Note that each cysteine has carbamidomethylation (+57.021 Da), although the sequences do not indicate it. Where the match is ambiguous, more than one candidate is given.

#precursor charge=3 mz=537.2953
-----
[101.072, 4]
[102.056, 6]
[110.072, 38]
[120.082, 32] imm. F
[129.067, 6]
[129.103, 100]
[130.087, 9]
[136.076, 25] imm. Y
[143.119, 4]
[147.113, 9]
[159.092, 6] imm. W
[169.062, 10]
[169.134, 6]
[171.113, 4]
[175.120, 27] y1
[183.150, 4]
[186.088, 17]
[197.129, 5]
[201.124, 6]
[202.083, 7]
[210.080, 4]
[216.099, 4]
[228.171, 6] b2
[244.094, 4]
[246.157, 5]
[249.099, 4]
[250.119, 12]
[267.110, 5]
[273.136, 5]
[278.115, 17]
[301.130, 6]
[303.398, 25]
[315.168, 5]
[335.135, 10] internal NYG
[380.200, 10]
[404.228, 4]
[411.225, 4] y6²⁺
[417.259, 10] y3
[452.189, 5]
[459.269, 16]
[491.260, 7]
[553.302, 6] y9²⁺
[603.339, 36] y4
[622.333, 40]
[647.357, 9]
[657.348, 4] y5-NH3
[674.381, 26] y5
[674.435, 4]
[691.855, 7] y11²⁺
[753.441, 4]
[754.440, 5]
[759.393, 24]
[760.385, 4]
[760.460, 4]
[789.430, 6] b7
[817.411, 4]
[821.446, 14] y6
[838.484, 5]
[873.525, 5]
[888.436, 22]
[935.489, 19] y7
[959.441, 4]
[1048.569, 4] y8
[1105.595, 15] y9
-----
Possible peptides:
#1 VKNYGINFAWNKR: 99%
Modified residues: none
Chemical formula: C75H112N22O18
Calculated mass: 1608.8525 Da
Precursor error: +7.2 ppm
Intensity explained: 34%
Cleavages seen: 9 of 12
Organism: Drosophila melanogaster
Measured neutral mass: 1608.864 Da
Stretches of unproven order: V1-K2, N3-Y4, N11-K12

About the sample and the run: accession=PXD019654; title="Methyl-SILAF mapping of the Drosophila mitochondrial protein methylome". Organism(s): Drosophila melanogaster. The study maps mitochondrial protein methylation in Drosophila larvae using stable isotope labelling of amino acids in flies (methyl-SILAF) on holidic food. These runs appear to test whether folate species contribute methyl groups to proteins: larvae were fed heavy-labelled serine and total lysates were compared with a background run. Proteolytic enzyme: trypsin. Fragmentation | HCD.